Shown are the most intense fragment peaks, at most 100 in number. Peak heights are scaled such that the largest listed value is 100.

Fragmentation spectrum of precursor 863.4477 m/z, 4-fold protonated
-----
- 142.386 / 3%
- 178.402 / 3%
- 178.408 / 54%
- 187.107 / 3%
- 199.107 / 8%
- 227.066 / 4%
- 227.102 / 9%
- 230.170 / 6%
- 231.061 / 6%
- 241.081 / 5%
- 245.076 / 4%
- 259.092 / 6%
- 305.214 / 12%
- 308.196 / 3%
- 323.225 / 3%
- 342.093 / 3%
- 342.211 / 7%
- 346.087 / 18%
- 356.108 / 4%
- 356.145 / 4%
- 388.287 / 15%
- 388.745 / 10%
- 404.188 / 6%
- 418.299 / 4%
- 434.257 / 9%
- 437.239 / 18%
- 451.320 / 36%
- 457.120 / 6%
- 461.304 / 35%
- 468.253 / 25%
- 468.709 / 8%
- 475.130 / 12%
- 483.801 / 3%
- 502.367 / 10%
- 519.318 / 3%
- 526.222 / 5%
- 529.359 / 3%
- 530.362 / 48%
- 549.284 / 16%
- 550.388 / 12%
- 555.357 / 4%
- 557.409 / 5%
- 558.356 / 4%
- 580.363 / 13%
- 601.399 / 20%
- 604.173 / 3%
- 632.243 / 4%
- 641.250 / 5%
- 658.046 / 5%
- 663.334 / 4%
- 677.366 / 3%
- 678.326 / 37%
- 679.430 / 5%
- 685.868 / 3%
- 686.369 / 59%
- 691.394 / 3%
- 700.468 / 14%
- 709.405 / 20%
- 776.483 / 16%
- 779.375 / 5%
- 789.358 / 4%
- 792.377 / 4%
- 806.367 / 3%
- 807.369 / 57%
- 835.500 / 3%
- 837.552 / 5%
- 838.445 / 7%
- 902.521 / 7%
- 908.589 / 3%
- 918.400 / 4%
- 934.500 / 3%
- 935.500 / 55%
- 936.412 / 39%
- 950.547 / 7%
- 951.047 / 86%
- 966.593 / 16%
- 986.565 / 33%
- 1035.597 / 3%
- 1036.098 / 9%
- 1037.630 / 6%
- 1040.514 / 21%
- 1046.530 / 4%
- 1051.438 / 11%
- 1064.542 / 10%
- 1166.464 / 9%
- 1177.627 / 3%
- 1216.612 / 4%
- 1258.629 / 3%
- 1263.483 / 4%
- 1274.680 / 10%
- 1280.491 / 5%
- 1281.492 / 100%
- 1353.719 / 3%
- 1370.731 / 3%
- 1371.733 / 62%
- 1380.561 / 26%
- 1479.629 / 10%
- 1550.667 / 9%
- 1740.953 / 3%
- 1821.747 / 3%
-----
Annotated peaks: 1281.492 b8+, 951.047 y11++, 1371.733 y9+, 686.369 y9++, 807.369 b4+, 935.500 y5+, 530.362 internal PK[+304.2071], 936.412 b5+, 678.326 b3+, 451.320 y1+, 986.565 y12++, 1380.561 b9+, 468.253 y5++, 1040.514 b13++, 601.399 internal APK[+304.2071], 709.405 y3+, 346.087 internal DDD, 437.239 internal PPIE, 966.593 internal PK[+304.2071]PPIE, 549.284 b2+, 700.468 internal VAPK[+304.2071], 580.363 y2+, 475.130 internal EDDD, 305.214 whole tag, 1051.438 b6+, 1064.542 y6+, 1274.680 y8+, 1479.629 b10+, 502.367 internal PK[+304.2071]-CO, 227.102 internal EP, 1036.098 y13++, 434.257 b1+, 1166.464 b7+, 1550.667 b11+, 199.107 internal EP-CO, 838.445 y4+, 902.521 y10++, 231.061 internal DD, 259.092 internal EE, 837.552 internal PK[+304.2071]PPI, 658.046 y12+++, 241.081 internal EE-H2O, 779.375 a4+, 227.066 internal DE-H2O, 1046.530 y6-H2O+, 356.145 internal EPE, 918.400 b5-H2O+, 789.358 b4-H2O+, 245.076 internal DE, 663.334 internal PPIEPE, 1263.483 b8-H2O+, 1353.719 y9-H2O+, 1258.629 b17++, 308.196 internal PPI, 677.366 y9-H2O++, 691.394 y3-H2O+, 1177.627 y7+
Leading candidate: [+304.2071]-EDEEEDDDVVAPK[+304.2071]PPIEPEEEK[+304.2071]
Probability: 0.90
PTMs: a TMTpro tag on the N-terminus, a TMTpro tag on K13 and a TMTpro tag on K22
Elemental formula: C131[13C]21H239N27[15N]6O56
Error: +6.4 ppm
Explained intensity: 78%
Cleavages seen: 21 of 21
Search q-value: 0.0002
Source protein: Cytoplasmic dynein 1 intermediate chain 2 (DYNC1I2, Q13409)
Observed mass: 3449.762 Da

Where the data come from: Species of origin: Homo sapiens. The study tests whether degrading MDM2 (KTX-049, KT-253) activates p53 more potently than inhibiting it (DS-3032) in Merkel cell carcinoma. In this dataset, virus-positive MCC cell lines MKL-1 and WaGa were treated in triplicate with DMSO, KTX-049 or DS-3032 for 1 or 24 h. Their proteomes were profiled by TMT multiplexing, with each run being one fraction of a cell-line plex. Proteins were subjected to digestion with trypsin. The mass spectrometer used was Orbitrap Fusion Lumos, with HCD as the fragmentation method.